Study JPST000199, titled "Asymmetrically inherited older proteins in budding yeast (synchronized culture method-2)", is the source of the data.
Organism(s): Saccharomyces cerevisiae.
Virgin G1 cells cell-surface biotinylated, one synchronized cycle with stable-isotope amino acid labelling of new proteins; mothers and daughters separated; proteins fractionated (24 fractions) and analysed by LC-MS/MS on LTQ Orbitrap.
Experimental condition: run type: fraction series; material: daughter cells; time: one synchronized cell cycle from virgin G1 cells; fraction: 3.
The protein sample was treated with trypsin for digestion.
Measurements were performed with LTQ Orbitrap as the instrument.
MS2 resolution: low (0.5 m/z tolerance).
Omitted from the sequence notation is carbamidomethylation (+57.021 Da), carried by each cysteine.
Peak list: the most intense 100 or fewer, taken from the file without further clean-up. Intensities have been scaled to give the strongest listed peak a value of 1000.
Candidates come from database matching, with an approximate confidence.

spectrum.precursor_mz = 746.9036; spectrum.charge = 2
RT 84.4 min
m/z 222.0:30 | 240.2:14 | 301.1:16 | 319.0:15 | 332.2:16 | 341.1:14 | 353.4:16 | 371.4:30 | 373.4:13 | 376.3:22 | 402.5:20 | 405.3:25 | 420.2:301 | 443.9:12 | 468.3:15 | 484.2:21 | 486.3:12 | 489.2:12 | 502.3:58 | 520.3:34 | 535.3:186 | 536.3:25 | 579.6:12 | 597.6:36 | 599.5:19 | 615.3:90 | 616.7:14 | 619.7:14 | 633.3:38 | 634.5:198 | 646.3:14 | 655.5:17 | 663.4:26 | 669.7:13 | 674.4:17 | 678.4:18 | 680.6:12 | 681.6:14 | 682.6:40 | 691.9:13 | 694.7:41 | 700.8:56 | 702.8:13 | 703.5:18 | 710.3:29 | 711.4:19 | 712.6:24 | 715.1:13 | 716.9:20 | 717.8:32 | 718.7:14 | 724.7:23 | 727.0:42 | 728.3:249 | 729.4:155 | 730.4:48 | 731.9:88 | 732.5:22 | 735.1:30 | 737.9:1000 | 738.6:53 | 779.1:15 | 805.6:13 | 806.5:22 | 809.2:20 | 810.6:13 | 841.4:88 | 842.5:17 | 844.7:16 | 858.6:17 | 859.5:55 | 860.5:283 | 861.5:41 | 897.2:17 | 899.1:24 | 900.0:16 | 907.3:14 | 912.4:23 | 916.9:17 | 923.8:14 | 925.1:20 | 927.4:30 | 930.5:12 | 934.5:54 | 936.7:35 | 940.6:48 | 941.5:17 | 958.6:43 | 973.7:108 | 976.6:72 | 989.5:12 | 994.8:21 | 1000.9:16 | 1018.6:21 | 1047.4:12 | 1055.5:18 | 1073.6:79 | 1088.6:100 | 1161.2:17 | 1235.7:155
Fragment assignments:
737.9	precursor-H2O²⁺
420.2	y4
860.5	y8
728.3	b6-H2O
634.5	y6
535.3	y5
1235.7	y11
973.7	y9
1088.6	y10
615.3	b5-H2O
841.4	b7-H2O
1073.6	b9
502.3	b4-H2O
859.5	b7
940.6	b8-H2O
958.6	b8
861.5	y8 M+1
682.6	y12²⁺
633.3	b5
520.3	b4
536.3	y5 M+1
405.3	b3
Candidate sequences:
1) EKFDIIIVDTSGR (confident)
PTMs: none; Chemical formula: C66H109N17O22; Precursor mass error: -0.4 ppm; Share of listed intensity explained: 63%; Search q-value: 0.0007; Protein match: Signal recognition particle subunit SRP54 (SRP54, P20424); Location: 190-202; Taxon: Saccharomyces cerevisiae; Neutral mass: 1491.793 Da; Order not shown by the fragments: T10-R13